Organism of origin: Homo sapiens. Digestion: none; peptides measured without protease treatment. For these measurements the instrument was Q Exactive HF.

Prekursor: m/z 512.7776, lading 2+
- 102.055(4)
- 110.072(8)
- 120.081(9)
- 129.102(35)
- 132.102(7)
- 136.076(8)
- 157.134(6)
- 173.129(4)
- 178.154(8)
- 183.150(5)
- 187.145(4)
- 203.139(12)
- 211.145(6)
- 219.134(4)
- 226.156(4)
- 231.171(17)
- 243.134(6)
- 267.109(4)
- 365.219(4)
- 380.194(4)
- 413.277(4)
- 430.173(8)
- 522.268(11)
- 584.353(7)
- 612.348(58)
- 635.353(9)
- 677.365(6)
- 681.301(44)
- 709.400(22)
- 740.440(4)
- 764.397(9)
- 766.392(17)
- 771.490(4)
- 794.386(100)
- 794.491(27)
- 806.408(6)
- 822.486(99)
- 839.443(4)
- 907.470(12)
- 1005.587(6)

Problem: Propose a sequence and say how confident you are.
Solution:
1. HEYPPGLLV	confident

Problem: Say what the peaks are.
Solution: 102.06 (immonium E) | 110.07 (immonium H) | 136.08 (immonium Y) | 231.17 (y(2)+) | 267.11 (b(2)+) | 365.22 (internal PPGL) | 430.17 (b(3)+) | 681.30 (b(6)+) | 766.39 (a(7)+) | 794.39 (b(7)+) | 907.47 (b(8)+)

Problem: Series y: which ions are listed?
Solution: y2.

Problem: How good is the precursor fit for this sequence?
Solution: Referenced to the computed m/z of 512.7767, the error is +1.7 ppm.

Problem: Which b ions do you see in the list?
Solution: b2, b3, b6, b7 and b8.

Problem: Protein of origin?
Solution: Protein orai-3 (ORAI3, Q9BRQ5), residues 88 to 96.